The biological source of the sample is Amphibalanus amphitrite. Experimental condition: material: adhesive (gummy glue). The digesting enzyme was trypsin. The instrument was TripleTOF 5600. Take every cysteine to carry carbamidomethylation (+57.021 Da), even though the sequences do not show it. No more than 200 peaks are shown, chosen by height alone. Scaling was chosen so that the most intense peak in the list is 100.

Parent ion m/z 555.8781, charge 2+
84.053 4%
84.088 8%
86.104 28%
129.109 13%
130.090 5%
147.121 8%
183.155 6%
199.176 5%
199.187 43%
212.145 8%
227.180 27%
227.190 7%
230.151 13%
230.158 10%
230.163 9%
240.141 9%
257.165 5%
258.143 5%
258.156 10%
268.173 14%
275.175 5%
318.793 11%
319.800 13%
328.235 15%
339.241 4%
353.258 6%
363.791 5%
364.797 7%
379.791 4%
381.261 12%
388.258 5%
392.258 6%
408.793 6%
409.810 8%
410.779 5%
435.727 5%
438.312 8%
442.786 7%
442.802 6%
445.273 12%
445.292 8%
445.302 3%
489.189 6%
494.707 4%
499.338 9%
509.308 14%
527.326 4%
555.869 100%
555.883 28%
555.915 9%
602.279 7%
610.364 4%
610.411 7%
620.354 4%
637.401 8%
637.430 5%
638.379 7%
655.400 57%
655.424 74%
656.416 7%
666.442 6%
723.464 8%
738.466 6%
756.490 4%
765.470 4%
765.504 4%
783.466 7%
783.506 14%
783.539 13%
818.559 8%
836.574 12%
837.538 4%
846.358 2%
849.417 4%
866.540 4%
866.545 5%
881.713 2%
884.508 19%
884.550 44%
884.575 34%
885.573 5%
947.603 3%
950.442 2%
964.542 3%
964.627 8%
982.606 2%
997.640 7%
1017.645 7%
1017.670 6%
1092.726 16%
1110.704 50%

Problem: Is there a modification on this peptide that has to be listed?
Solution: No modifications to list.

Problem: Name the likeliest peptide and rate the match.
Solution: LLTKPIGLQK
P(correct): 0.99
Alternatives: none

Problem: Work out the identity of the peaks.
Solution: y2 = 275.175, y3 = 388.258, y4 = 445.273, y6 = 655.424, y7 = 783.506, y7++ = 392.258, y8 = 884.550, y8++ = 442.786, y9 = 997.640, y9++ = 499.338, b2 = 227.180, b3 = 328.235, b6 = 666.442, b7 = 723.464, b8 = 836.574, b9 = 964.627, y1-NH3 = 130.090, y2-H2O = 257.165, y2-NH3 = 258.143, y6-NH3 = 638.379, y8-H2O = 866.545, b4-H2O = 438.312, b5-H2O++ = 268.173, b8-H2O = 818.559, b9-NH3 = 947.603, a2 = 199.176, p++ = 555.869, KPI internal = 339.241, PIGLQ internal = 509.308, y6 isotope = 656.416

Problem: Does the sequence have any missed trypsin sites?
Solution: No missed cleavages.

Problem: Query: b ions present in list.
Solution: b2, b3, b6, b7, b8 and b9.